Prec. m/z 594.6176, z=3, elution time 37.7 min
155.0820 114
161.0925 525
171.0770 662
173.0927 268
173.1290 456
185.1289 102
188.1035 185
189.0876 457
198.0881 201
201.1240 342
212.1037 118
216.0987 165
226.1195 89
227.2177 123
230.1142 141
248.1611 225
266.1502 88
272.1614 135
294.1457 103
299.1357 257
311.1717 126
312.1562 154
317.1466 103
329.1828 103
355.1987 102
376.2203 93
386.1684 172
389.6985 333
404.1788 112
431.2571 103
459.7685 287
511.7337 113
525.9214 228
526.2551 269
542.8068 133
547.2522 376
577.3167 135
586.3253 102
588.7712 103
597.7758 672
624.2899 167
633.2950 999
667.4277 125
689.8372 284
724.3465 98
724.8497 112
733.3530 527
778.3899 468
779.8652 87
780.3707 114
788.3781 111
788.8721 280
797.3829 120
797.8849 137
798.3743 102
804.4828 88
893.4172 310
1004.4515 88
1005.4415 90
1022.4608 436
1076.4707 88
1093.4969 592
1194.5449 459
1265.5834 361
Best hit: STQSLATAEDMRDQTK
How sure: 99%
Alternative assignments: none
Peak assignments: AT-H2O internal = 155.08; a2 = 161.09; b2-H2O = 171.08; AT internal = 173.09; SL-CO internal = 173.13; LA internal = 185.13; QS-CO internal = 188.10; b2 = 189.09; QS-H2O internal = 198.09; SL internal = 201.12; TQ-H2O internal = 212.10; QS internal = 216.10; TQ internal = 230.11; y2 = 248.16; SLA internal = 272.16; b3-H2O = 299.14; QSL-H2O internal = 311.17; b3 = 317.15; QSL internal = 329.18; y3 = 376.22; b4-H2O = 386.17; y6²⁺ = 389.70; b4 = 404.18; y8²⁺ = 511.73; y9²⁺ = 547.25; y10-H2O²⁺ = 588.77; y10²⁺ = 597.78; y11-H2O²⁺ = 624.29; y11²⁺ = 633.30; y12²⁺ = 689.84; y13-H2O²⁺ = 724.35; y13-H2O²⁺ isotope = 724.85; y13²⁺ = 733.35; y6 = 778.39; y14-H2O²⁺ = 788.38; y14-NH3²⁺ = 788.87; y14²⁺ = 797.38; y14²⁺ isotope = 797.88; y7 = 893.42; b10 = 1004.45; y8-NH3 = 1005.44; y8 = 1022.46; y9-NH3 = 1076.47; y9 = 1093.50; y10 = 1194.54; y11 = 1265.58

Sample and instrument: The sample was taken from Danio rerio. The study asks how the germline-specific cap-binding protein eIF4E1b stores and represses maternal mRNAs in zebrafish. Interaction partners were identified by anti-GFP immunoprecipitation with mass spectrometry from oocytes and embryos expressing GFP-tagged eIF4E1b or eIF4E1c, with wild-type lysates as bead controls. TMT proteomics of embryo stages and proteomics of mutant gonads were also performed. Enzymatic digestion was performed using trypsin. Tandem mass spectra were obtained by HCD.